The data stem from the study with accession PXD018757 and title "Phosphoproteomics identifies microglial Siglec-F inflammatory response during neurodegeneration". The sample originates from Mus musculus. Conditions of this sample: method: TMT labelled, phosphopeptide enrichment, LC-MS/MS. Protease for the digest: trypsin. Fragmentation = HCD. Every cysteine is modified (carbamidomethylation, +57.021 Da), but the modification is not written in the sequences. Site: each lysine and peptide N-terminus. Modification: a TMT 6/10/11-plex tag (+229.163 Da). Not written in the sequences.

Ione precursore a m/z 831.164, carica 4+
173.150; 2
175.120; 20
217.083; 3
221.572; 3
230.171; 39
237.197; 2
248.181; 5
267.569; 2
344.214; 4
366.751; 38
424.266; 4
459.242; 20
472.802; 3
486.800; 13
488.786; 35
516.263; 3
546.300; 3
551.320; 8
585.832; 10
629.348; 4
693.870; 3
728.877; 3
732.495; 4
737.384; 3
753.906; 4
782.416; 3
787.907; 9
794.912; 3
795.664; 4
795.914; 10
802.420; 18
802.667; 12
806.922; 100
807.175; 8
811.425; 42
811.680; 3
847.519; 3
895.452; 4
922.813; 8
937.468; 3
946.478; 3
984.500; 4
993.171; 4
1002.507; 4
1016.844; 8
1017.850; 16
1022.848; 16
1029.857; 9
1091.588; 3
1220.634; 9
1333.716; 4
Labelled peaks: 175.120 y(1) +R; 732.495 y(4) +TKV; 366.751 y(4)^2+; 847.519 y(5) +D; 424.266 y(5)^2+; 488.786 y(6)^2+ +E; 1091.588 y(7) +D; 546.300 y(7)^2+; 1220.634 y(8) +E; 1333.716 y(9) +I; 344.214 b(1) +N; 459.242 b(2) +D; 516.263 b(3) +G; 486.800 b(5)^2+ +VK; 551.320 b(6)^2+ +E; 585.832 b(7)-H3PO4^2+; 629.348 b(8)-H3PO4^2+; 693.870 b(9)-H3PO4^2+; 737.384 b(10)-H3PO4^2+; 787.907 b(11)-H3PO4^2+; 895.452 b(13)-H3PO4^2+; 230.171 cleaved tag
Candidate peptides:
  NDGVKES(ph)SESTNTTIEDEDTKVR	more likely than not
  NDGVKESS(ph)ESTNTTIEDEDTKVR	less likely
Neutral mass: 3320.627 Da